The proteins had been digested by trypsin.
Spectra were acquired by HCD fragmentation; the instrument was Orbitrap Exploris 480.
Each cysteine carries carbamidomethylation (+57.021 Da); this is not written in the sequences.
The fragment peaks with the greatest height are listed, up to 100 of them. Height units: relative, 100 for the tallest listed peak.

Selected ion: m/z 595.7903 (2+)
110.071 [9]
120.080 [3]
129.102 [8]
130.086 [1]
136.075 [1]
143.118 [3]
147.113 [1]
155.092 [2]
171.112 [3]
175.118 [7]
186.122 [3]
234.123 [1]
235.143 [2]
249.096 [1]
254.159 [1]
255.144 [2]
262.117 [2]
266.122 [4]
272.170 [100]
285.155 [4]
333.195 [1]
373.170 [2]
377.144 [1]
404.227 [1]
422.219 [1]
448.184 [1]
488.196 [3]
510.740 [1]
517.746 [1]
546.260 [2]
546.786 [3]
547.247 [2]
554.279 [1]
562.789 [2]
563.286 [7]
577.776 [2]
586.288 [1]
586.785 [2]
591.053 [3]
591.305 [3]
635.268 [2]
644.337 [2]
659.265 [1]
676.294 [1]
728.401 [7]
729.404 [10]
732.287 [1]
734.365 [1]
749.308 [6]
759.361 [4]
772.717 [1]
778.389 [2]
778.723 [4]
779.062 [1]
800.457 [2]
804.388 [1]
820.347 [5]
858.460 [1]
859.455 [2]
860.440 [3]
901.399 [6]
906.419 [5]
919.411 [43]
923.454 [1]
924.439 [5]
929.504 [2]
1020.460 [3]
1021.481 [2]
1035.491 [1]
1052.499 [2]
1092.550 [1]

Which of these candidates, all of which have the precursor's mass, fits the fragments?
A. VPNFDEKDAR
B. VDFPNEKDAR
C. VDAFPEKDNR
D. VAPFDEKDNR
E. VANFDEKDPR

Choice E, VANFDEKDPR.

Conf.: firm, 99%
Peaks accounted for: 272.170 -> y2, 919.411 -> b8, 175.118 -> y1, 901.399 -> b8-H2O, 906.419 -> y7, 285.155 -> b3, 759.361 -> y6, 171.112 -> b2, 143.118 -> a2, 1020.460 -> y8, 488.196 -> internal DEKD, 120.080 -> imm F, 547.247 -> b5, 546.260 -> y9++, 644.337 -> y5, 255.144 -> y2-NH3, 586.785 -> precursor-H2O++, 262.117 -> internal NF, 373.170 -> internal DEK, 804.388 -> b7, 510.740 -> y8++, 676.294 -> b6, 234.123 -> internal NF-CO, 659.265 -> b6-NH3, 254.159 -> y2-H2O, 448.184 -> internal ANFD, 377.144 -> internal NFD